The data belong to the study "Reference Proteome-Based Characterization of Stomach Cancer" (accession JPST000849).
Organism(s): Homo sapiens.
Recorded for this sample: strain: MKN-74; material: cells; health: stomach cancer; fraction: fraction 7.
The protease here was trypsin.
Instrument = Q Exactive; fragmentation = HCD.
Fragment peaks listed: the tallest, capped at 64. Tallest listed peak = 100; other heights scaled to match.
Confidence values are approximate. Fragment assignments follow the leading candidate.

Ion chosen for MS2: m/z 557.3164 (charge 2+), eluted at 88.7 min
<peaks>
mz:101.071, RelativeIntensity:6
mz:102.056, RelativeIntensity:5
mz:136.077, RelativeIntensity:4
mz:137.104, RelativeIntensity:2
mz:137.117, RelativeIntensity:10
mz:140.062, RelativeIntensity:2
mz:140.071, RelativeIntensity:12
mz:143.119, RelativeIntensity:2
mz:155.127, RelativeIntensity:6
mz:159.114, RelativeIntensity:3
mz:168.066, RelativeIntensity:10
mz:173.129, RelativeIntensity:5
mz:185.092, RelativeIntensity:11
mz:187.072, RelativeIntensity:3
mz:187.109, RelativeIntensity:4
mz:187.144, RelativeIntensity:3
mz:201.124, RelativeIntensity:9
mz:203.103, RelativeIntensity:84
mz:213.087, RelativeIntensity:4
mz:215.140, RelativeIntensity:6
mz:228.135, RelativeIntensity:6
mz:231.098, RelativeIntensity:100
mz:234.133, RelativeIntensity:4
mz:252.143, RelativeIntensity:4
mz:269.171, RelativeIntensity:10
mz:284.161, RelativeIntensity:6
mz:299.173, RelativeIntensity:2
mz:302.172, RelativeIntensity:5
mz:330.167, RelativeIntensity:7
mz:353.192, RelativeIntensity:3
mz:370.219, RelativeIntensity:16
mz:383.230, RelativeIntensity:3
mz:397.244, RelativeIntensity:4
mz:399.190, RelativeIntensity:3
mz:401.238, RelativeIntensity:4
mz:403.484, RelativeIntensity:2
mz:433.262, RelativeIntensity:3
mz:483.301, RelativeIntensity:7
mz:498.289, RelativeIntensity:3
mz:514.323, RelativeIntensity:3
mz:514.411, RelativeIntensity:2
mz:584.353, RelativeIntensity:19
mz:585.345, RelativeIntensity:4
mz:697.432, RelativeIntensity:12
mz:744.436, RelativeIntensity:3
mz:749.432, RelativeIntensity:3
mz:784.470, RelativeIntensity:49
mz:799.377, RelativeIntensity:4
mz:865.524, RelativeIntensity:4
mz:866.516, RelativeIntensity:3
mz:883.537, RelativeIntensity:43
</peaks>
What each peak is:
y1: 155.127
y2: 269.171
y3: 370.219
y4: 483.301
y5: 584.353
y6: 697.432
y7: 784.470
y8: 883.537
b2: 231.098
b3: 330.167
y1-H2O: 137.117
y2-NH3: 252.143
y3-NH3: 353.192
y8-H2O: 865.524
y8-NH3: 866.516
y8-H2O(2+): 433.262
b2-H2O: 213.087
b4-H2O: 399.190
a2: 203.103
a3: 302.172
int(VS-CO): 159.114
int(SL-CO): 173.129
int(VS): 187.109
int(LT-CO): 187.144
int(SL): 201.124
int(LT): 215.140
int(VSLT): 401.238
imm(E): 102.056
Ranked matches:
* TEVSLTLTNK[Label:13C(6)15N(2)] | 99%
Modified residues: a heavy SILAC label on K10
Calculated mass: 1112.6169 Da
Share of listed intensity explained: 80%
Protein: Ras GTPase-activating-like protein IQGAP1 (IQGAP1, P46940)
Position in protein: 1359-1368
Organism: Homo sapiens
Measured neutral mass: 1112.618 Da
Stretches of unproven order: T1-E2